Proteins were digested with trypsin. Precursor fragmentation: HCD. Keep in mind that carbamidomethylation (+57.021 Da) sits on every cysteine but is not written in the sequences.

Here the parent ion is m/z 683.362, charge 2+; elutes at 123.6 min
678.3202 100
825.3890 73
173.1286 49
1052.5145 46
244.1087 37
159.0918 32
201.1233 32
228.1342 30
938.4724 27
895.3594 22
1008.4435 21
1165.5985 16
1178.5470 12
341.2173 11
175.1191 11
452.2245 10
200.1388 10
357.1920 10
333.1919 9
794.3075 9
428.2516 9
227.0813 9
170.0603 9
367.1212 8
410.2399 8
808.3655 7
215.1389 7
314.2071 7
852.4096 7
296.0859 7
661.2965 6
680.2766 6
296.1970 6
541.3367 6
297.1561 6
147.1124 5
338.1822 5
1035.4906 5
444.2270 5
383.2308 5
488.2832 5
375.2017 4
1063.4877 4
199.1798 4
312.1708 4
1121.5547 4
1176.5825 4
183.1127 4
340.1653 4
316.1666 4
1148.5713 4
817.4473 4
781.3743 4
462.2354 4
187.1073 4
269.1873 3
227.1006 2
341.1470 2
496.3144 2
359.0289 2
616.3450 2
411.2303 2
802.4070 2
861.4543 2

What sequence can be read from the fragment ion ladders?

The precursor has m/z 683.362 and charge 2+, which gives a neutral mass of 1364.709 Da.

From the C-terminus, the y series, with water plus one proton (19.018) as its origin:
y1 175.1191: +156.1013 = R
y2 338.1822: +163.0631 = Y
y3 452.2245: +114.0423 = N
y5 678.3202: +226.0957 = a mass that would fit E + P
y6 825.3890: +147.0688 = F
y7 938.4724: +113.0834 = L/I
y8 1052.5145: +114.0421 = N
y9 1165.5985: +113.0840 = L/I
What remains between the final y ion and the whole peptide (MH+)? 200.12 = a mass that would fit L/I + S, or T + V

Start at 1.007 (a proton) and follow the b series from the N-terminus:
b2 201.1233: +200.1160 = a mass that would fit L/I + S, or T + V
b3 314.2071: +113.0838 = L/I
b4 428.2516: +114.0445 = N
b5 541.3367: +113.0851 = L/I

The steps fix [200.1160]LNLF[226.0957]NYR, where a mass stands for residues that they leave open. Mass does not tell L from I, so L stands for either.

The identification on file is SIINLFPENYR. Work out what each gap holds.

200.1160: SI, 200.116 by calculation
226.0957: PE, 226.095 by calculation
Its calculated mass is 1364.709 Da, and the precursor gives 1364.709.

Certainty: high, 99%
Marked peaks:
a2	173.1286
y1	175.1191
b2-H2O	183.1127
IN-CO internal	200.1388
b2	201.1233
PE internal	227.1006
IN internal	228.1342
b3-H2O	296.1970
b3	314.2071
y2	338.1822
PEN internal	341.1470
IIN internal	341.2173
NLF internal	375.2017
b4-H2O	410.2399
b4	428.2516
y3	452.2245
INLF internal	488.2832
b5	541.3367
y5-NH3	661.2965
y5	678.3202
y6-NH3	808.3655
y6	825.3890
y7	938.4724
y8-NH3	1035.4906
y8	1052.5145
y9-NH3	1148.5713
y9	1165.5985